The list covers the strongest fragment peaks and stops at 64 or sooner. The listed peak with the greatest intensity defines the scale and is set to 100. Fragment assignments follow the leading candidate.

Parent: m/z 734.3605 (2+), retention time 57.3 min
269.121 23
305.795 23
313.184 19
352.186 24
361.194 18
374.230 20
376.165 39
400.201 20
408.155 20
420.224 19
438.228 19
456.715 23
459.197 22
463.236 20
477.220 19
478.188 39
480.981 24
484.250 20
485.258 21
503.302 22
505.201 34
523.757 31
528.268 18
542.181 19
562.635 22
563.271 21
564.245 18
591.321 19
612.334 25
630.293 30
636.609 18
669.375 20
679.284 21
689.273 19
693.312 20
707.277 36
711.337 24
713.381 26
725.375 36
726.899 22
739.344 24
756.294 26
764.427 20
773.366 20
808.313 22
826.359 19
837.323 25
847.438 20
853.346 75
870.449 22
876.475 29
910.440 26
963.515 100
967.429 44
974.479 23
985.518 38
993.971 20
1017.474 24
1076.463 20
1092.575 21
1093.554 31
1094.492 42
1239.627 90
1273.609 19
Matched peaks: 374.23 y(3), 876.48 y(7), 963.52 y(8), 1092.58 y(9), 1239.63 y(10), 376.17 b(3), 505.20 b(4), 853.35 b(7), 1094.49 b(9), 1076.46 b(9)-H2O, 408.16 internal MFE, 478.19 internal FESN
Interpretation: PMFESNFIQINK
Confidence: 85%
Modified residues: none
Chemical formula: C67H102N16O19S
Calculated mass: 1466.7228 Da
Precursor error: -11.1 ppm
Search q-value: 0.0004
Neutral mass: 1466.706 Da

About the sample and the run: The sample: organism: Macaca fascicularis; material: sperm. Proteolytic enzyme: trypsin. Analysis was carried out on timsTOF Pro.